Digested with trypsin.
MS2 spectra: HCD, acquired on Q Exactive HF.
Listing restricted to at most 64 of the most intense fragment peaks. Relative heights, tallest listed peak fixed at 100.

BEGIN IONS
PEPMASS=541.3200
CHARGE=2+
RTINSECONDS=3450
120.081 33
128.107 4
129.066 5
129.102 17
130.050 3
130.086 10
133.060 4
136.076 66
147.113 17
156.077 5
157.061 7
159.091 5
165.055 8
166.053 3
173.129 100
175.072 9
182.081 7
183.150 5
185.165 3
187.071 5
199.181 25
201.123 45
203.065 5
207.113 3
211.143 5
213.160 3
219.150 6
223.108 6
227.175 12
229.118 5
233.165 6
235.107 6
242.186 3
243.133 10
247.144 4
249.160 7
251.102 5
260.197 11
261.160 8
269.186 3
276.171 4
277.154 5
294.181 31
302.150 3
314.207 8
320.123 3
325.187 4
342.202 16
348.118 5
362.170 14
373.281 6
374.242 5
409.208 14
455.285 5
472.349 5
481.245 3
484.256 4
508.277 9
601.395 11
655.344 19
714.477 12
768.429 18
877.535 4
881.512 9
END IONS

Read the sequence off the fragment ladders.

Precursor record: m/z 541.3200 | charge 2+ | neutral mass 1080.625 Da.

From the C-terminus, the y series, with water plus one proton (19.018) as its origin:
y1 147.113: +128.095 = K
y2 294.181: +147.068 = F
y3 409.208: +115.027 = D
y4 508.277: +99.069 = V
y5 655.344: +147.067 = F
y6 768.429: +113.085 = L/I
y7 881.512: +113.083 = L/I
Between the last y ion and the whole peptide (MH+): 200.12 = possibly L/I + S, or T + V (order not shown)

For the b series, read from the N-terminus and start from a proton (1.007):
b2 201.123: +200.116 = possibly L/I + S, or T + V (order not shown)
b3 314.207: +113.084 = L/I

Combined: {200.116}LLFVDFK. These steps give only the mass of each gap. Leu and Ile weigh the same, so both are written L.

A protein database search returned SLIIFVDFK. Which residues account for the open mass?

200.116 Da is SL, whose residues add up to 200.116.
Peptide mass: 1080.622 Da (calculated).

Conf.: very high
Assignments:
120.08 → imm F
129.10 → y1-H2O
130.09 → y1-NH3
147.11 → y1
173.13 → a2
199.18 → internal LI-CO
201.12 → b2
219.15 → internal FV-CO
227.18 → internal LI
233.17 → internal IF-CO
247.14 → internal FV
261.16 → internal IF
276.17 → y2-H2O
277.15 → y2-NH3
294.18 → y2
314.21 → b3
362.17 → internal FVD
374.24 → internal IIF
409.21 → y3
508.28 → y4
655.34 → y5
768.43 → y6
881.51 → y7